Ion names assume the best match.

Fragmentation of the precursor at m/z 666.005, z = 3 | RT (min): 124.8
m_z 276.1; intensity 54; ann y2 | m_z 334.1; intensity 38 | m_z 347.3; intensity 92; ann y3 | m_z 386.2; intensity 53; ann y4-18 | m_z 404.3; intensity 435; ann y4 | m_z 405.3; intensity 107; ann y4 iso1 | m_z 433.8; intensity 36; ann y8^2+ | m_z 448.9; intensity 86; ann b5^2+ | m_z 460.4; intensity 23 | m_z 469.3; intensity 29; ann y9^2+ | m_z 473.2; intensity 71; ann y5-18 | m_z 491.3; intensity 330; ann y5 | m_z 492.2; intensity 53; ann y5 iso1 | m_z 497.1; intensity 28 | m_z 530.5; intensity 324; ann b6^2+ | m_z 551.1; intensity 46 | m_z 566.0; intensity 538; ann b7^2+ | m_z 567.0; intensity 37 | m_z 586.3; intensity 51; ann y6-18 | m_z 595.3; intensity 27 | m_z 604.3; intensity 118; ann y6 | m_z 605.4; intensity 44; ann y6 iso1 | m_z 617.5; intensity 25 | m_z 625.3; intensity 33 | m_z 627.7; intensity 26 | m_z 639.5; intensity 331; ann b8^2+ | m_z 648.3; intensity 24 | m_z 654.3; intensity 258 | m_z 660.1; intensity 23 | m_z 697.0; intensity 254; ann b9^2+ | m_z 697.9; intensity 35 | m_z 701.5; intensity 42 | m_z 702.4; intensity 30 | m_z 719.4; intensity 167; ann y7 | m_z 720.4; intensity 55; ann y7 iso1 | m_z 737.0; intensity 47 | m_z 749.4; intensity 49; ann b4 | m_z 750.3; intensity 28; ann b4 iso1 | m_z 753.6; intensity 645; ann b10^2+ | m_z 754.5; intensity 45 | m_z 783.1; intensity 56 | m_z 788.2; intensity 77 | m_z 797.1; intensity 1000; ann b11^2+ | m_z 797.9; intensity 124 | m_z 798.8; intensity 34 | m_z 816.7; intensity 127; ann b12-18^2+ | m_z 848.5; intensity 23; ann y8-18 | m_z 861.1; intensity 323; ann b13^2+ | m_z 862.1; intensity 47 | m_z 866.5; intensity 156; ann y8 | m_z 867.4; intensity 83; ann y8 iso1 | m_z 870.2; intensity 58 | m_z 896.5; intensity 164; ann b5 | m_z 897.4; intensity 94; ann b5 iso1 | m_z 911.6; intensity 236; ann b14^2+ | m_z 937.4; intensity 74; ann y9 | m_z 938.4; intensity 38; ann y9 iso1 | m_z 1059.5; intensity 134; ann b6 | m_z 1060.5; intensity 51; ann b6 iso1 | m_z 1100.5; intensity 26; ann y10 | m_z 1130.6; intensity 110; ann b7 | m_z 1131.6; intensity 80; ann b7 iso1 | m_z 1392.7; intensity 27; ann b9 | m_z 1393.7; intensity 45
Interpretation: [TMT6plex]-LYQDFYAFDLSGATR
How sure: 99%
Modified residues: a TMT 6/10/11-plex tag on the N-terminus; Chemical formula: C90[13C]4H135N20[15N]O27; Calculated monoisotopic mass: 1994.9941 Da; Backbone bonds with an ion: 11 of 14; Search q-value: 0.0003; Protein's organism: Homo sapiens; Observed mass: 1994.993 Da; Order taken from the database: L1-D4

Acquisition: The sample derives from Homo sapiens. The sample: fraction: 18. The peptides result from digestion with trypsin. These are CID spectra acquired on Orbitrap Fusion Lumos. Fragment tolerance: 0.5 m/z.